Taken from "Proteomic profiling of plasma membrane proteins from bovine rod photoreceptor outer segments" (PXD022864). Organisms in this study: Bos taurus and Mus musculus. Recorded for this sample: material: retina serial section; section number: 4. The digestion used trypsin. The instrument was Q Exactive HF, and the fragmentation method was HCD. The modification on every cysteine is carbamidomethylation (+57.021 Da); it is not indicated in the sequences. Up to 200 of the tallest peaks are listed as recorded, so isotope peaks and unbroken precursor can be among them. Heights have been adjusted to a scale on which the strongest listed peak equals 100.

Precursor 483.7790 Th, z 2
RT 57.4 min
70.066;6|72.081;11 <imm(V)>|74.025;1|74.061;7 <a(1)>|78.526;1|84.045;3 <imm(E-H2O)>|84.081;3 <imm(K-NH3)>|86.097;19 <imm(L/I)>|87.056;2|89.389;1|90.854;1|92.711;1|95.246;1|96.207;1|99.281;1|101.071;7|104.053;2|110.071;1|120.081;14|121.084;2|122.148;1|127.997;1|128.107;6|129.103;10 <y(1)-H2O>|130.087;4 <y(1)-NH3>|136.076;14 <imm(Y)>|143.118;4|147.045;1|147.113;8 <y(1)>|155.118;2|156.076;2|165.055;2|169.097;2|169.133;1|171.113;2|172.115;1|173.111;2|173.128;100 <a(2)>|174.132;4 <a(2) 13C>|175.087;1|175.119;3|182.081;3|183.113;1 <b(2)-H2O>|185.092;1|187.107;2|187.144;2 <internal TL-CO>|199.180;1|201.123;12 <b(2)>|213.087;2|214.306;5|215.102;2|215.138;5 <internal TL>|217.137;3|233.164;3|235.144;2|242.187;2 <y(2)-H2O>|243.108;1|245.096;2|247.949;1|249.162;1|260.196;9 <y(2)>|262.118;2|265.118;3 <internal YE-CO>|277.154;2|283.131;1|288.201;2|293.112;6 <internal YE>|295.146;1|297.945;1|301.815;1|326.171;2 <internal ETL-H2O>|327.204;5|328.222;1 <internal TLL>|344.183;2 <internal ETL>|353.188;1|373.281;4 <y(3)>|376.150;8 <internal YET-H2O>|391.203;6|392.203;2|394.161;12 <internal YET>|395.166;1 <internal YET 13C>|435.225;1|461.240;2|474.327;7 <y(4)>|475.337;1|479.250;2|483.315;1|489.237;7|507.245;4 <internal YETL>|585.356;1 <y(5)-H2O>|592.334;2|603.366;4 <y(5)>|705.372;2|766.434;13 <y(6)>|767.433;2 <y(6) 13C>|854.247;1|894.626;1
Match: TVYETLLK - 99%
Chemical formula: C45H75N9O14; Precursor error: +0.1 ppm; Bond coverage: 6 of 7; From protein: WD repeat domain 17 (Wdr17, E9Q271); Protein's organism: Mus musculus; Precursor neutral mass: 965.543 Da; Order not shown by the fragments: T1-V2